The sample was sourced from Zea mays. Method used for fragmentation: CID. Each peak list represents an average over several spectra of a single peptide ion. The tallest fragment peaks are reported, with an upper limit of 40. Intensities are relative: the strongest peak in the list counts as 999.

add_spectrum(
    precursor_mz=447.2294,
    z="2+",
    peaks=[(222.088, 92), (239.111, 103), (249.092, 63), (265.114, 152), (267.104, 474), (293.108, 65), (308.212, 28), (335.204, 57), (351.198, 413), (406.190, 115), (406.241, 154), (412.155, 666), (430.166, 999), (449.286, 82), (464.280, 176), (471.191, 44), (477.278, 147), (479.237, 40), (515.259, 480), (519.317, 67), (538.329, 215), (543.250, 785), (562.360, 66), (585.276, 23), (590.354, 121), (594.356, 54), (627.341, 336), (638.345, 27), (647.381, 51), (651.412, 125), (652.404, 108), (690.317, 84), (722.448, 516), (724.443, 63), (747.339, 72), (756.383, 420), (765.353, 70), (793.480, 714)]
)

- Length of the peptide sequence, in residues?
  7 residues long.

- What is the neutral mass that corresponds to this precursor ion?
  892.444 Da; that is (m/z − 1.00728) times 2.

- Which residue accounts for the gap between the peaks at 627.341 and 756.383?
  Here the gap is 129.042, a match for glutamate (E) with its residue mass of 129.043.

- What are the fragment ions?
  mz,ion
239.111,a2
249.092,b2-H2O
265.114,internal-EY-CO
267.104,b2
293.108,internal-EY
351.198,y3
406.190,internal-EYL
412.155,b3-H2O
430.166,b3
464.280,y4
515.259,a4
543.250,b4
627.341,y5
690.317,b5
747.339,b6
756.383,y6

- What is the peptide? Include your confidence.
  HEYLFGK [99%]

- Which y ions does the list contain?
  y3, y4, y5 and y6.

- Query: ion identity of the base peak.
  The peak at m/z 430.166 is b3: the first 3 residues (HEY), charge 1+.

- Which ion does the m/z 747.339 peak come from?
  m/z 747.339: b6, the first 6 residues (HEYLFG), charge 1+.

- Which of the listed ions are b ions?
  b2, b3, b4, b5 and b6.